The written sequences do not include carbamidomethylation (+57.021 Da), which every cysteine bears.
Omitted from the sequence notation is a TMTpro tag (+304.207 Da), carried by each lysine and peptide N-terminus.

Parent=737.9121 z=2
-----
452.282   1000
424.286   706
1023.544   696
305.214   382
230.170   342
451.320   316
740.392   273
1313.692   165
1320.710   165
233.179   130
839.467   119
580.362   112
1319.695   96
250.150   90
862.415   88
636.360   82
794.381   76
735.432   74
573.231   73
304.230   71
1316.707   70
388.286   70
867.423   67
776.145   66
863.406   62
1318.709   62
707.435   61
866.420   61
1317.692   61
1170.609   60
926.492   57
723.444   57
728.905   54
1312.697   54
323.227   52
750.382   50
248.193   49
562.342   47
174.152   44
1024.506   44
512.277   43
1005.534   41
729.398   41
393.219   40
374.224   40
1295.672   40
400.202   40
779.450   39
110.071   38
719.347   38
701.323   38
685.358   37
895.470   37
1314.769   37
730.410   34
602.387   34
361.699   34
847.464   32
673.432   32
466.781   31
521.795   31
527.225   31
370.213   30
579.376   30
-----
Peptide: FPSVCEK
Probability: 99%
Calculated mass: 1473.8147 Da
Mass error: -3.4 ppm
Intensity explained: 60%
Protein: Myoferlin (MYOF, Q9NZM1)
Species: Homo sapiens
Observed mass: 1473.810 Da
Order not shown by the fragments: none
Interpreted peaks:
- cleaved tag, 305.214
- a1, 424.286
- y1, 451.320
- b1, 452.282
- y6^2+, 512.277
- internal-PSVCE, 573.231
- y2, 580.362
- b3, 636.360
- a4, 707.435
- parent-H2O^2+, 728.905
- parent-NH3^2+, 729.398
- b4, 735.432
- y3, 740.392
- y4, 839.467
- b5, 895.470
- y5, 926.492
- y6-H2O, 1005.534
- y6, 1023.544
- b6, 1024.506

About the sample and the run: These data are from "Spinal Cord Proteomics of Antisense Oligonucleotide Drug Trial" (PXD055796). The sample was sourced from Homo sapiens. Conditions of this sample: run type: fraction series; material: spinal cord tissue; extract: high-pH reversed-phase peptide fraction; fraction: 05. The proteins had been digested by trypsin. How were the spectra acquired? On Orbitrap Astral, using HCD.